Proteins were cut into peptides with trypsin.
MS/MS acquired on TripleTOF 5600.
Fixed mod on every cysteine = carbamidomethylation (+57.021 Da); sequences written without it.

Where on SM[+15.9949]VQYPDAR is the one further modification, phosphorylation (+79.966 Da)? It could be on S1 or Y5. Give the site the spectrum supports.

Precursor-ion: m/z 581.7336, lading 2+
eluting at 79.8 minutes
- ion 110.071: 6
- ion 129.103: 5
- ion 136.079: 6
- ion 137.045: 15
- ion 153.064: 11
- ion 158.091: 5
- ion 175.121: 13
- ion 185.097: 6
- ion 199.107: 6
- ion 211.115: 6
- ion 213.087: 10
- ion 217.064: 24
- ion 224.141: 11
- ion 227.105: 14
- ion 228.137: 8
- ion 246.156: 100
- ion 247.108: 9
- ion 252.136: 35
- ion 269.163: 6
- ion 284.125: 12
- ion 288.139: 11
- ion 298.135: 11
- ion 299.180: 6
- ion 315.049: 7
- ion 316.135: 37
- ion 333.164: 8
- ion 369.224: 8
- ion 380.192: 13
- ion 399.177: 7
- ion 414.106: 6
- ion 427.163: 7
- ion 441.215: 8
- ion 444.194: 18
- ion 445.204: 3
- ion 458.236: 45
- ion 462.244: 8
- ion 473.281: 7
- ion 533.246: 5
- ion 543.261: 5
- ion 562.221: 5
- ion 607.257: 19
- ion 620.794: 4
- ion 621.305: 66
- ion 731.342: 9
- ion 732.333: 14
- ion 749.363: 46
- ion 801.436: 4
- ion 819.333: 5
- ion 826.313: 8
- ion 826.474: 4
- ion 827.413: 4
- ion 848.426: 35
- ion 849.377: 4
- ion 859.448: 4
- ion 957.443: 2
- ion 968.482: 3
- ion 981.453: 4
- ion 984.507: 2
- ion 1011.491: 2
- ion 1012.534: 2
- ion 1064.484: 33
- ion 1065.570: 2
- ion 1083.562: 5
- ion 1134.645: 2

S1 carries the modification: S[+79.9663]M[+15.9949]VQYPDAR. S1, not Y5, is consistent with y5 at 621.305, y6 at 749.363 and y7 at 848.426.

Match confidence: 0.99
Marked peaks: 158.091 (y1-NH3); 175.121 (y1); 213.087 (internal PD); 217.064 (b2-H3PO4); 228.137 (internal VQ); 246.156 (y2); 284.125 (internal PDA); 316.135 (b3-H3PO4); 414.106 (b3); 441.215 (y4-NH3); 444.194 (b4-H3PO4); 458.236 (y4); 607.257 (b5-H3PO4); 621.305 (y5); 731.342 (y6-H2O); 732.333 (y6-NH3); 749.363 (y6); 819.333 (b7-H3PO4); 848.426 (y7)